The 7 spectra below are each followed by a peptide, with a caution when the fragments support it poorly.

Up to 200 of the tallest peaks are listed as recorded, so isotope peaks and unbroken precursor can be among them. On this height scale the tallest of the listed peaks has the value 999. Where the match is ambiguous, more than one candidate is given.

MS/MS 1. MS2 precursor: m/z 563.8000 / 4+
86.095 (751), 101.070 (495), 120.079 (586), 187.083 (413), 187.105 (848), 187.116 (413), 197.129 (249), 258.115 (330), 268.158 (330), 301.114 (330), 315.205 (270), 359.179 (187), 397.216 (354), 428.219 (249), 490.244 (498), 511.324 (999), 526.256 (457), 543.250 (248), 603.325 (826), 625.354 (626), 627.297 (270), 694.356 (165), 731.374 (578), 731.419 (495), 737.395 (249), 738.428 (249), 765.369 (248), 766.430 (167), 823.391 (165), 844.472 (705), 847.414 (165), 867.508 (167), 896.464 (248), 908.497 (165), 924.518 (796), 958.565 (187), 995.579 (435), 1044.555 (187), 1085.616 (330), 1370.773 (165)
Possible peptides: {"DGQELEPLVGEQLLQLWER": "90%"}
Monoisotopic mass: 2251.1485 Da | Protein: 3'-5' RNA helicase YTHDC2 (YTHDC2, Q9H6S0)
Peak identities:
  490.244 y(3)
  603.325 y(4)
  731.374 y(5)
  844.472 y(6)
  1085.616 y(8)
  1370.773 y(11)
  301.114 b(3)
  543.250 b(5)
  428.219 int. GQEL
  86.095 immonium L/I

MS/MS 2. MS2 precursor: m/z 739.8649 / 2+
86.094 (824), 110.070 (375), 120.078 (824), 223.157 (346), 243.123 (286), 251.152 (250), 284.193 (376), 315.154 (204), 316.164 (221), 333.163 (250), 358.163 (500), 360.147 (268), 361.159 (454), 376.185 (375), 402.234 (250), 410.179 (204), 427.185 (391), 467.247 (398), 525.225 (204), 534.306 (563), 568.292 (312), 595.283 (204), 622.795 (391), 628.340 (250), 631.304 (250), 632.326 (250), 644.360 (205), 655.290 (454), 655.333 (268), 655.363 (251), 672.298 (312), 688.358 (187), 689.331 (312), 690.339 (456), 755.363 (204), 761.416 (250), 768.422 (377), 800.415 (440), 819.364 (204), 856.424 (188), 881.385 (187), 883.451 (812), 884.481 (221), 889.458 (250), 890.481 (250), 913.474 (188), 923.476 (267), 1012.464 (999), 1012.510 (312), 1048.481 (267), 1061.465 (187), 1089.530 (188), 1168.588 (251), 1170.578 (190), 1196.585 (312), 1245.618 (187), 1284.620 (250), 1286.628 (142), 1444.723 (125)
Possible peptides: {"(pyro)-QEIIEDLSYMVR": "90%"}
Monoisotopic mass: 1477.7123 Da | Protein: Protein argonaute-1 (AGO1, Q9UL18)
Peak identities:
  568.292 y(4)
  655.333 y(5)
  768.422 y(6)
  883.451 y(7)
  1012.464 y(8)
  467.247 b(4)
  1286.628 b(11)-H2O
  358.163 int. IED
  86.094 immonium L/I

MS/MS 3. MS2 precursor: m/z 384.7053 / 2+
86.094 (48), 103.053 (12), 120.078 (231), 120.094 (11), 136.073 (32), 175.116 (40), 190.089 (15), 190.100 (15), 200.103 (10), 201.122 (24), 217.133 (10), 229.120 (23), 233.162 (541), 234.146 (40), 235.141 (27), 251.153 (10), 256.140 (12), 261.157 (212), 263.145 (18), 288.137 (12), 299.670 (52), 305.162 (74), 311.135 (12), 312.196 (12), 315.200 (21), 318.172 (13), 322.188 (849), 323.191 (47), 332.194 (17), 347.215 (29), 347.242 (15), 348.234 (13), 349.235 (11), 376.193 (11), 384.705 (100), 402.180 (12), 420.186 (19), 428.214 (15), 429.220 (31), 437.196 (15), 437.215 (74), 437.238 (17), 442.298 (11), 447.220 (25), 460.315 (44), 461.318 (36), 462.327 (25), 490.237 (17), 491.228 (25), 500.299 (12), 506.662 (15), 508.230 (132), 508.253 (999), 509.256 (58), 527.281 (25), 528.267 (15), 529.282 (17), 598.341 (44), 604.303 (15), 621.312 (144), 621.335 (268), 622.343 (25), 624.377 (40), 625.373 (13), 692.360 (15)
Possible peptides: {"HAIEGNK": "40%"}
Peak identities:
  261.157 y(2)
  318.172 y(3)
  447.220 y(4)
  322.188 b(3)
  508.253 b(5)
  490.237 b(5)-H2O
  376.193 prec-NH3++
  384.705 prec++
  323.191 b(3) isotope
  509.256 b(5) isotope

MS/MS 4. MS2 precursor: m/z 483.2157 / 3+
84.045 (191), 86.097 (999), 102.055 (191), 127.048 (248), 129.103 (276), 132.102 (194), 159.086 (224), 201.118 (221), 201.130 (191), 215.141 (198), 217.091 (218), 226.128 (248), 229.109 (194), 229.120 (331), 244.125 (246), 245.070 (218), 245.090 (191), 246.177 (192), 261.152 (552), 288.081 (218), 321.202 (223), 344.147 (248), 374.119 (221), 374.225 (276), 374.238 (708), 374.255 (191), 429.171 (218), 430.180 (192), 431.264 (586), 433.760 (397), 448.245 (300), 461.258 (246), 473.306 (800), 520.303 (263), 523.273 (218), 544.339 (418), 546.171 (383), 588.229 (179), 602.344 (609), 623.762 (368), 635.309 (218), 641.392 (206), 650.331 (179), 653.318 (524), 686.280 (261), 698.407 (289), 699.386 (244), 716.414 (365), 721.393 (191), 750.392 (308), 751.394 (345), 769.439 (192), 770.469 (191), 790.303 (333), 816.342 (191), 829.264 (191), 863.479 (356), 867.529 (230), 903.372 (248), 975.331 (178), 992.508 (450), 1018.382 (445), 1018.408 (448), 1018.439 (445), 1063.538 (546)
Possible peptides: {"GDDEEWNEVLNK": "99%"}
Monoisotopic mass: 1446.6263 Da | Protein: RNA cytidine acetyltransferase (NAT10, Q9H0A0)
Peak identities:
  261.152 y(2)
  374.238 y(3)
  473.306 y(4)
  602.344 y(5)
  288.081 b(3)
  546.171 b(5)
  975.331 b(8)
  129.103 y(1)-H2O
  244.125 y(2)-NH3
  829.264 b(7)-NH3
  374.119 int. DEE
  84.045 immonium E-H2O
  86.097 immonium L/I
  102.055 immonium E

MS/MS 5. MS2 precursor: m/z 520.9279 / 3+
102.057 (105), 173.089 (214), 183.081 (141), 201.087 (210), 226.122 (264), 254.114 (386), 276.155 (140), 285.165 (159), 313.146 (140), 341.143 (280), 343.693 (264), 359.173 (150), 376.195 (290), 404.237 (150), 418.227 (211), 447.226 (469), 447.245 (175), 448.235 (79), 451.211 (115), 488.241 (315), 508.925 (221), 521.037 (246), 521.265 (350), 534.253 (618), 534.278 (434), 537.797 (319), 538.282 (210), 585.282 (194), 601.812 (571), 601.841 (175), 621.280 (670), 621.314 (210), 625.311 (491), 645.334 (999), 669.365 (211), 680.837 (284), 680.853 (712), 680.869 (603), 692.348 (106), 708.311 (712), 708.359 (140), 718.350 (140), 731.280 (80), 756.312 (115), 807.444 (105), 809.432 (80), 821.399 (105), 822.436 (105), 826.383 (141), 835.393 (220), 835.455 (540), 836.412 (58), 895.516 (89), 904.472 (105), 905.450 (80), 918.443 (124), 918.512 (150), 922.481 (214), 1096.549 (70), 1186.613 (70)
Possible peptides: {"EAASQRPLSSSASNR": "99%"}
Monoisotopic mass: 1559.7652 Da | Protein: E3 ubiquitin-protein ligase HECTD1 (HECTD1, Q9ULT8)
Peak identities:
  376.195 y(3)
  447.226 y(4)
  534.253 y(5)
  821.399 y(8)
  537.797 y(10)++
  601.812 y(11)++
  645.334 y(12)++
  680.853 y(13)++
  201.087 b(2)
  359.173 y(3)-NH3
  254.114 b(3)-H2O
  341.143 b(4)-H2O
  625.311 b(6)-H2O
  835.455 b(8)-H2O
  836.412 b(8)-NH3
  418.227 b(8)-H2O++
  922.481 b(9)-H2O
  1096.549 b(11)-H2O
  285.165 int. QR

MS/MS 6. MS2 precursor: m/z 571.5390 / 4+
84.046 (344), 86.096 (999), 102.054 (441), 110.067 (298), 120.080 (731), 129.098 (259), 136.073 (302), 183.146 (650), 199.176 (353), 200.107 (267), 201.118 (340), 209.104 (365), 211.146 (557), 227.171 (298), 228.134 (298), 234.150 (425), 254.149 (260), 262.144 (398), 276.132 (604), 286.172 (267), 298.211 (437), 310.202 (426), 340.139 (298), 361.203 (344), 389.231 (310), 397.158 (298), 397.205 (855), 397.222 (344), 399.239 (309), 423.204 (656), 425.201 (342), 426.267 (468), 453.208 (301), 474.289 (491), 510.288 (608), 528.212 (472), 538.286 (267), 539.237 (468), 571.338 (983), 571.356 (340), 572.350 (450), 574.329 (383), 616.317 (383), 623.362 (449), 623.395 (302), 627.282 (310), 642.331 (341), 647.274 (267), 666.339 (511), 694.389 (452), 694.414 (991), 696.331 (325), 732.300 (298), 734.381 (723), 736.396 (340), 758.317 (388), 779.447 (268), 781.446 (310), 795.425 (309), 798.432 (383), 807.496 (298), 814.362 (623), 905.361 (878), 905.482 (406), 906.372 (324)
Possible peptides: {"LLAQLLGTSEEDSMVGTLYDK": "90%"}
Monoisotopic mass: 2282.1352 Da | Protein: MYG1 exonuclease (MYG1, Q9HB07)
Peak identities:
  262.144 y(2)
  425.201 y(3)
  538.286 y(4)
  795.425 y(7)
  227.171 b(2)
  298.211 b(3)
  426.267 b(4)
  84.046 immonium E-H2O
  86.096 immonium L/I
  102.054 immonium E
  136.073 immonium Y

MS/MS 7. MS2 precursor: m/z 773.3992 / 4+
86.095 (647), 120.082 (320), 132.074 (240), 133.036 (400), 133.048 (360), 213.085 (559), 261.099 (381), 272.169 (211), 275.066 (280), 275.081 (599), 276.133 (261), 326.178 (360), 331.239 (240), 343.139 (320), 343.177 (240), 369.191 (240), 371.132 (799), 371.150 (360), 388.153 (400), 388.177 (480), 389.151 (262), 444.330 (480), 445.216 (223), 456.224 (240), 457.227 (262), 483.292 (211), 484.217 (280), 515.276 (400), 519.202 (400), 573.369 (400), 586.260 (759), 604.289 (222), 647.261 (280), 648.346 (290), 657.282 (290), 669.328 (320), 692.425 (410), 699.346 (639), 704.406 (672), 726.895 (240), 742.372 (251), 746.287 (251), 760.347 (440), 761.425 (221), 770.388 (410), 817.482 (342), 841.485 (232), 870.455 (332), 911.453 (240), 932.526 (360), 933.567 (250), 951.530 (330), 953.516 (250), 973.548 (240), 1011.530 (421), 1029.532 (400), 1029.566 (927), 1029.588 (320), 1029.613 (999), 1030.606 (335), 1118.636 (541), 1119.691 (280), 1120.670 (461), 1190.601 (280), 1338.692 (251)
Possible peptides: {"NC(cam)LMQLIQTHVLSYSLC(cam)PDLMEIALK": "90%"}
Monoisotopic mass: 3089.5422 Da | Protein: Nucleolar protein 11 (NOL11, Q9H8H0)
Peak identities:
  331.239 y(3)
  573.369 y(5)
  704.406 y(6)
  817.482 y(7)
  932.526 y(8)
  1029.566 y(9)
  515.276 y(9)++
  275.081 b(2)
  519.202 b(4)
  647.261 b(5)
  760.347 b(6)
  1338.692 b(11)
  371.132 b(3)-NH3
  483.292 int. QLIQ
  86.095 immonium L/I

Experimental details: Organism(s): Homo sapiens. The digestion used trypsin. Source instrument: TripleTOF 5600.